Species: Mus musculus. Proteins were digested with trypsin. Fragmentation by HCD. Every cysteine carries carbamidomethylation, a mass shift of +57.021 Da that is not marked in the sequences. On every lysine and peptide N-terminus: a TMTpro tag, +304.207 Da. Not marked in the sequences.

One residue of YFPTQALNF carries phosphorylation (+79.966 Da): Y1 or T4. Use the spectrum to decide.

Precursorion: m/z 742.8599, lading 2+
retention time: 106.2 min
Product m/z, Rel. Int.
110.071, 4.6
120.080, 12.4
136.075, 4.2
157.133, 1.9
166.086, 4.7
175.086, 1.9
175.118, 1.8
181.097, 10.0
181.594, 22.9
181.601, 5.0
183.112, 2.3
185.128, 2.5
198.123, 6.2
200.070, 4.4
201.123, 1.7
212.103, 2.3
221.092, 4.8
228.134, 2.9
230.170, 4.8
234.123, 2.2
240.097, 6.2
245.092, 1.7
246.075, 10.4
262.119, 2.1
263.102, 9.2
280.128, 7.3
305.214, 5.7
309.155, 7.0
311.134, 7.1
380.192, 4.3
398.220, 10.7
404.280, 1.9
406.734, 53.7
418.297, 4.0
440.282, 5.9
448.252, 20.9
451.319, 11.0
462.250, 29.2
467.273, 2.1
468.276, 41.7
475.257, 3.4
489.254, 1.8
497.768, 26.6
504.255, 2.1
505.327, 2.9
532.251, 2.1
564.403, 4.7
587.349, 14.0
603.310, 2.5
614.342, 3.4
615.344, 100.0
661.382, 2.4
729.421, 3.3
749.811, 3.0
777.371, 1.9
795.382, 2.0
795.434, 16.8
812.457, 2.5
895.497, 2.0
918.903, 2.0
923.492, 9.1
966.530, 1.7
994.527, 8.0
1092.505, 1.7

Judged by b1 at 468.276 and b2 at 615.344, the fit is to T4 and not to Y1. The modification lies on T4, hence YFPT[+79.9663]QALNF.

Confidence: high
Peak annotations: 120.080 is imm F, 136.075 is imm Y, 157.133 is int AL-CO, 166.086 is y1, 185.128 is int AL, 228.134 is int LN, 262.119 is y2-H2O, 263.102 is y2-NH3, 280.128 is y2, 305.214 is intact tag, 440.282 is a1, 468.276 is b1, 587.349 is a2, 615.344 is b2, 795.434 is b4-H3PO4, 923.492 is b5-H3PO4, 994.527 is b6-H3PO4, 1092.505 is b6